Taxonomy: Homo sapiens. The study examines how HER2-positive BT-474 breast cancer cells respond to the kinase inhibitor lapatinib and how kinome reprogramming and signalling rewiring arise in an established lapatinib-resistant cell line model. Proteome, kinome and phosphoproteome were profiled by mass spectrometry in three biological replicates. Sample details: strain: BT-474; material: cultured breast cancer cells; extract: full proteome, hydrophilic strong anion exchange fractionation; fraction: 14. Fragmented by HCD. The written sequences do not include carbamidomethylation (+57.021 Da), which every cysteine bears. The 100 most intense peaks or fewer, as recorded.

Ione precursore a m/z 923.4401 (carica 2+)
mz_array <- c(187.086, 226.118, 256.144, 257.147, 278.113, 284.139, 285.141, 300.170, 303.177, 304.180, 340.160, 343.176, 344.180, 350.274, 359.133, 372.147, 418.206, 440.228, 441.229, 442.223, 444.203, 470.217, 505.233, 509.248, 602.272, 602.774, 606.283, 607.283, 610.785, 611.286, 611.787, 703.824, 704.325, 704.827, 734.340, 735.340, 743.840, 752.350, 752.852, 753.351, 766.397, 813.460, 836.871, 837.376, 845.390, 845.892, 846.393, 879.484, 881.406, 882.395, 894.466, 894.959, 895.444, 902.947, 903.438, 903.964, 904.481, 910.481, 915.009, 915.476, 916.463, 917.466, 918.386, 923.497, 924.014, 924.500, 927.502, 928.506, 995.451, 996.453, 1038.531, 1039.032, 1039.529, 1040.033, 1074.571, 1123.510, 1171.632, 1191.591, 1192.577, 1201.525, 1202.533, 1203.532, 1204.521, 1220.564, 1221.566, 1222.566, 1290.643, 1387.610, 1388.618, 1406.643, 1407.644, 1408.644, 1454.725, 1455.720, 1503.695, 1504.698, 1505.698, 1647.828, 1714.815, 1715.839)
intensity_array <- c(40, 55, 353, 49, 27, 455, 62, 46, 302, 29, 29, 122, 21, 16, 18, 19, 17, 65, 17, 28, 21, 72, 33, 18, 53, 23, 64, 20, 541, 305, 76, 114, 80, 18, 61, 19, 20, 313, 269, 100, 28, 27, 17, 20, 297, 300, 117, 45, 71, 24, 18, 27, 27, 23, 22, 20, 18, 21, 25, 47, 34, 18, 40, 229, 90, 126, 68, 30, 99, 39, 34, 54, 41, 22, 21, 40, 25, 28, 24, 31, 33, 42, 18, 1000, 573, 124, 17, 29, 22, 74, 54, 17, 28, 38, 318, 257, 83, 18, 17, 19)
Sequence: [Carbamyl]-LWPWPQNFQTSDQR (secure)
Elemental formula: C84H116N24O24
Calculated monoisotopic mass: 1844.8594 Da
Explained intensity: 81%
Backbone bonds with an ion: 12 of 13
From protein: Beta-hexosaminidase subunit alpha (HEXA, P06865)
Location: 23-36
Taxon: Homo sapiens
Labelled peaks:
mz,ion
226.12,int. PQ
256.14,int. WP-CO
257.15,int. WP-CO 13C
284.14,int. WP
285.14,int. WP 13C
303.18,y2
304.18,y2 13C
340.16,int. PQN
343.18,b2
344.18,b2 13C
418.21,y3
440.23,b3
441.23,b3 13C
470.22,int. WPW
505.23,y4
509.25,int. PWPQ
602.27,y10-NH3^2
602.77,y10-NH3^2 13C
606.28,y5
607.28,y5 13C
610.79,y10^2
611.29,y10^2 13C
611.79,y10^2 13C2
703.82,y11^2
704.33,y11^2 13C
704.83,y11^2 13C2
734.34,y6
735.34,y6 13C
743.84,y12-NH3^2
752.35,y12^2
752.85,y12^2 13C
753.35,y12^2 13C2
836.87,y13-NH3^2
837.38,y13-NH3^2 13C
845.39,y13^2
845.89,y13^2 13C
846.39,y13^2 13C2
881.41,y7
995.45,y8
996.45,y8 13C
1123.51,y9
1203.53,y10-NH3
1220.56,y10
1221.57,y10 13C
1222.57,y10 13C2
1406.64,y11
1407.64,y11 13C
1408.64,y11 13C2
1503.70,y12
1504.70,y12 13C
1505.70,y12 13C2